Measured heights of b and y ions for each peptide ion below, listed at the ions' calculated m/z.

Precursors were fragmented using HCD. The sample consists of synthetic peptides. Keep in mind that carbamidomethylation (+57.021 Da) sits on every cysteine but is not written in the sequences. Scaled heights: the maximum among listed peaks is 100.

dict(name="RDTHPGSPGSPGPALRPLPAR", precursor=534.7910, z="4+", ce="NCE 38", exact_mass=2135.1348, peaks={175.119: (42, "y(1)"), 330.878: (5, "y(9)+++"), 332.662: (16, "b(6)++"), 376.178: (16, "b(7)++"), 382.237: (13, "y(11)+++"), 453.215: (6, "b(9)++"), 462.605: (12, "y(14)+++"), 495.814: (16, "y(9)++"), 510.242: (13, "b(4)"), 524.325: (28, "y(10)++"), 553.346: (9, "y(5)"), 572.851: (100, "y(11)++"), 616.367: (28, "y(12)++"), 644.878: (82, "y(13)++"), 664.316: (20, "b(6)"), 693.404: (77, "y(14)++"), 736.920: (8, "y(15)++"), 751.348: (26, "b(7)"), 765.431: (6, "y(16)++")})

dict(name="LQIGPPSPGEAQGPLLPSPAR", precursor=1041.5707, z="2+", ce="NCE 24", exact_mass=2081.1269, peaks={175.119: (4, "y(1)"), 242.150: (17, "b(2)"), 343.209: (7, "y(3)"), 355.234: (4, "b(3)"), 412.255: (5, "b(4)"), 430.241: (2, "y(4)"), 509.308: (2, "b(5)"), 527.294: (64, "y(5)"), 606.361: (2, "b(6)"), 640.378: (8, "y(6)"), 693.393: (17, "b(7)"), 695.378: (6, "y(14)++"), 738.894: (1, "y(15)++"), 753.462: (1, "y(7)"), 787.420: (1, "y(16)++"), 790.446: (1, "b(8)"), 835.947: (100, "y(17)++"), 847.467: (1, "b(9)"), 850.515: (6, "y(8)"), 864.457: (65, "y(18)++"), 907.536: (10, "y(9)"), 920.999: (52, "y(19)++"), 976.510: (4, "b(10)"), 985.029: (2, "y(20)++"), 1035.595: (6, "y(10)"), 1047.547: (3, "b(11)"), 1106.632: (7, "y(11)"), 1175.605: (4, "b(12)"), 1232.627: (3, "b(13)"), 1235.674: (1, "y(12)"), 1292.696: (2, "y(13)"), 1389.749: (29, "y(14)"), 1442.764: (3, "b(15)"), 1476.781: (3, "y(15)"), 1555.848: (16, "b(16)"), 1573.833: (8, "y(16)"), 1670.886: (7, "y(17)"), 1727.907: (6, "y(18)"), 1739.933: (2, "b(18)"), 1840.992: (2, "y(19)"), 1908.023: (1, "b(20)")})

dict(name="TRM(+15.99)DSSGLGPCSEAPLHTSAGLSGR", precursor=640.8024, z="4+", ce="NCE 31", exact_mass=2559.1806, peaks={175.119: (6, "y(1)"), 232.140: (3, "y(2)"), 319.172: (7, "y(3)"), 376.156: (8, "b(7)++"), 432.698: (12, "b(8)++"), 443.230: (34, "y(9)++"), 461.208: (9, "b(9)++"), 489.278: (19, "y(5)"), 499.773: (3, "y(10)++"), 514.916: (5, "y(15)+++"), 520.218: (9, "b(4)"), 547.267: (100, "y(16)+++"), 548.299: (52, "y(11)++"), 560.315: (10, "y(6)"), 566.274: (28, "y(17)+++"), 583.817: (56, "y(12)++"), 603.969: (3, "y(18)+++"), 607.250: (6, "b(5)"), 647.347: (47, "y(7)"), 648.339: (30, "y(13)++"), 691.855: (100, "y(14)++"), 694.282: (6, "b(6)"), 733.306: (5, "b(14)++"), 748.395: (67, "y(8)"), 751.304: (83, "b(7)"), 771.870: (78, "y(15)++"), 820.385: (70, "y(24)+++"), 820.396: (70, "y(16)++"), 848.907: (35, "y(17)++"), 864.388: (80, "b(8)"), 885.454: (24, "y(9)"), 921.409: (92, "b(9)"), 998.538: (10, "y(10)"), 1095.591: (46, "y(11)"), 1166.628: (7, "y(12)"), 1295.670: (3, "y(13)"), 1382.702: (4, "y(14)")})

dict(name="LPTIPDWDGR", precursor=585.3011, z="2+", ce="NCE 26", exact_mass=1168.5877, peaks={175.119: (1, "y(1)"), 211.144: (9, "b(2)"), 232.140: (10, "y(2)"), 312.192: (24, "b(3)"), 347.167: (1, "y(3)"), 373.167: (12, "y(6)++"), 425.276: (14, "b(4)"), 429.709: (2, "y(7)++"), 522.329: (1, "b(5)"), 528.759: (45, "y(9)++"), 533.247: (6, "y(4)"), 637.356: (1, "b(6)"), 648.274: (2, "y(5)"), 745.326: (100, "y(6)"), 858.410: (9, "y(7)"), 938.462: (3, "b(8)"), 959.458: (21, "y(8)"), 1056.511: (4, "y(9)")})

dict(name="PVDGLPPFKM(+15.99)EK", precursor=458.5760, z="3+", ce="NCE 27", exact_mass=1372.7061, peaks={147.113: (4, "y(1)"), 197.128: (18, "b(2)"), 276.147: (1, "y(4)++"), 276.155: (1, "y(2)"), 312.155: (11, "b(3)"), 349.681: (1, "y(5)++"), 369.177: (15, "b(4)"), 398.207: (6, "y(6)++"), 423.191: (5, "y(3)"), 446.733: (100, "y(7)++"), 482.261: (31, "b(5)"), 503.276: (2, "y(8)++"), 531.786: (9, "y(9)++"), 551.286: (9, "y(4)"), 579.314: (7, "b(6)"), 589.300: (54, "y(10)++"), 614.308: (1, "b(11)++"), 638.834: (24, "y(11)++"), 698.354: (9, "y(5)"), 795.407: (33, "y(6)"), 892.460: (36, "y(7)"), 951.530: (1, "b(9)"), 1062.565: (1, "y(9)")})

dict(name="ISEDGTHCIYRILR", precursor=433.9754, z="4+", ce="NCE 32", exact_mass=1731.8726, peaks={175.119: (28, "y(1)"), 201.123: (10, "b(2)"), 288.203: (5, "y(2)"), 360.729: (3, "y(5)++"), 377.547: (18, "y(8)+++"), 401.287: (3, "y(3)"), 411.229: (4, "y(9)+++"), 417.271: (7, "y(6)++"), 430.236: (16, "y(10)+++"), 468.579: (13, "y(11)+++"), 497.287: (33, "y(7)++"), 520.261: (10, "b(13)+++"), 540.603: (9, "y(13)+++"), 565.816: (42, "y(8)++"), 616.340: (17, "y(9)++"), 644.851: (82, "y(10)++"), 702.364: (100, "y(11)++"), 766.886: (9, "y(12)++")})

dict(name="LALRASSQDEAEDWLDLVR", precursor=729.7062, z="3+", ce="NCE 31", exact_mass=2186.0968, peaks={175.119: (35, "y(1)"), 185.128: (21, "b(2)"), 274.187: (18, "y(2)"), 298.213: (1, "b(3)"), 387.271: (40, "y(3)"), 401.235: (5, "y(6)++"), 414.240: (4, "b(8)++"), 454.314: (12, "b(4)"), 471.754: (32, "b(9)++"), 502.298: (90, "y(4)"), 525.351: (10, "b(5)"), 536.275: (29, "b(10)++"), 571.794: (12, "b(11)++"), 612.383: (22, "b(6)"), 615.382: (93, "y(5)"), 636.315: (4, "b(12)++"), 693.828: (8, "b(13)++"), 699.415: (18, "b(7)"), 786.868: (9, "b(14)++"), 801.462: (83, "y(6)"), 827.473: (35, "b(8)"), 843.410: (2, "b(15)++"), 900.924: (2, "b(16)++"), 916.489: (100, "y(7)"), 942.500: (56, "b(9)"), 1001.995: (7, "y(17)++"), 1037.514: (5, "y(18)++"), 1045.531: (68, "y(8)"), 1071.543: (41, "b(10)"), 1116.568: (44, "y(9)"), 1142.580: (25, "b(11)"), 1245.611: (8, "y(10)"), 1271.623: (10, "b(12)"), 1360.638: (7, "y(11)"), 1386.650: (33, "b(13)"), 1572.729: (2, "b(14)")})

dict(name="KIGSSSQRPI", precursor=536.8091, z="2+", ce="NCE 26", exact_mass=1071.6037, peaks={229.155: (10, "y(2)"), 242.186: (17, "b(2)"), 299.208: (3, "b(3)"), 385.256: (2, "y(3)"), 386.240: (2, "b(4)"), 422.735: (7, "b(8)++"), 471.262: (1, "b(9)++"), 472.762: (7, "y(9)++"), 473.272: (3, "b(5)"), 513.314: (2, "y(4)"), 600.346: (6, "y(5)"), 687.378: (9, "y(6)"), 688.362: (4, "b(7)"), 774.410: (6, "y(7)"), 831.432: (100, "y(8)"), 844.464: (5, "b(8)"), 944.516: (48, "y(9)")})

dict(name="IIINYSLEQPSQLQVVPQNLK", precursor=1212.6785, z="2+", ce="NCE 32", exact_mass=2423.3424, peaks={147.113: (1, "y(1)"), 227.175: (10, "b(2)"), 260.197: (1, "y(2)"), 340.259: (3, "b(3)"), 374.240: (8, "y(3)"), 454.302: (4, "b(4)"), 502.298: (2, "y(4)"), 599.351: (100, "y(5)"), 617.366: (6, "b(5)"), 675.891: (1, "y(12)++"), 698.420: (18, "y(6)"), 704.398: (4, "b(6)"), 797.488: (5, "y(7)"), 817.482: (2, "b(7)"), 925.547: (4, "y(8)"), 946.524: (3, "b(8)"), 1038.631: (3, "y(9)"), 1074.583: (3, "b(9)"), 1166.689: (1, "y(10)"), 1253.721: (1, "y(11)"), 1258.668: (1, "b(11)"), 1350.774: (23, "y(12)"), 1478.833: (3, "y(13)"), 1499.810: (1, "b(13)"), 1607.875: (3, "y(14)"), 1720.959: (2, "y(15)"), 1807.991: (2, "y(16)"), 1971.055: (1, "y(17)")})

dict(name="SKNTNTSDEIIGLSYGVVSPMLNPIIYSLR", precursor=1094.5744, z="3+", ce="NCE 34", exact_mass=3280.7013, peaks={175.119: (40, "y(1)"), 216.134: (12, "b(2)"), 288.203: (5, "y(2)"), 330.177: (4, "b(3)"), 375.235: (8, "y(3)"), 538.298: (22, "y(4)"), 545.268: (12, "b(5)"), 651.382: (9, "y(5)"), 658.873: (15, "y(11)++"), 848.374: (10, "b(8)"), 861.519: (68, "y(7)"), 975.562: (37, "y(8)"), 977.417: (10, "b(9)"), 1088.646: (18, "y(9)"), 1090.501: (16, "b(10)"), 1203.585: (16, "b(11)"), 1219.687: (13, "y(10)"), 1260.607: (15, "b(12)"), 1316.740: (100, "y(11)"), 1373.691: (8, "b(13)"), 1403.771: (80, "y(12)"), 1502.840: (42, "y(13)"), 1658.930: (11, "y(15)")})

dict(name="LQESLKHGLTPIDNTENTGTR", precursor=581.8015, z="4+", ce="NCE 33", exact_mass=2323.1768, peaks={175.119: (33, "y(1)"), 242.150: (39, "b(2)"), 276.167: (6, "y(2)"), 333.188: (29, "y(3)"), 371.193: (10, "b(3)"), 402.228: (6, "b(11)+++"), 434.236: (32, "y(4)"), 447.246: (3, "b(8)++"), 478.265: (4, "b(13)+++"), 516.279: (6, "b(14)+++"), 548.279: (100, "y(5)"), 554.311: (18, "b(10)++"), 602.838: (4, "b(11)++"), 609.291: (7, "y(11)++"), 677.321: (39, "y(6)"), 716.893: (14, "b(13)++"), 773.915: (9, "b(14)++"), 778.369: (17, "y(7)"), 977.503: (6, "y(18)++"), 1006.568: (6, "b(9)"), 1107.616: (7, "b(10)")})

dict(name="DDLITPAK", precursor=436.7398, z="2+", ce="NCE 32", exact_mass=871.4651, peaks={147.113: (43, "y(1)"), 218.150: (14, "y(2)"), 231.061: (35, "b(2)"), 315.203: (100, "y(3)"), 344.145: (15, "b(3)"), 416.250: (72, "y(4)"), 529.334: (41, "y(5)"), 642.419: (22, "y(6)")})

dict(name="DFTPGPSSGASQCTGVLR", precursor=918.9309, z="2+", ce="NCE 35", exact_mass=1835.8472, peaks={175.119: (15, "y(1)"), 263.103: (17, "b(2)"), 288.203: (7, "y(2)"), 364.150: (7, "b(3)"), 387.271: (2, "y(3)"), 444.293: (6, "y(4)"), 518.225: (2, "b(5)"), 545.341: (6, "y(5)"), 568.280: (2, "y(11)++"), 611.796: (1, "y(12)++"), 660.322: (40, "y(13)++"), 688.833: (17, "y(14)++"), 705.371: (9, "y(6)"), 737.359: (100, "y(15)++"), 787.883: (7, "y(16)++"), 833.430: (8, "y(7)"), 920.462: (19, "y(8)"), 991.499: (8, "y(9)"), 1048.520: (22, "y(10)"), 1135.552: (16, "y(11)"), 1222.584: (8, "y(12)"), 1319.637: (9, "y(13)"), 1376.659: (8, "y(14)"), 1473.711: (8, "y(15)")})

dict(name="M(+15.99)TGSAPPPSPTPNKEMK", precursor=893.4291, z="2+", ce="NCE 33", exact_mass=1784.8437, peaks={249.090: (29, "b(2)"), 278.153: (7, "y(2)"), 306.112: (6, "b(3)"), 393.144: (10, "b(4)"), 464.181: (8, "b(5)"), 613.316: (23, "y(11)++"), 661.842: (86, "y(12)++"), 746.387: (9, "y(6)"), 944.487: (12, "y(8)"), 1128.572: (25, "y(10)"), 1225.625: (39, "y(11)"), 1322.677: (100, "y(12)")})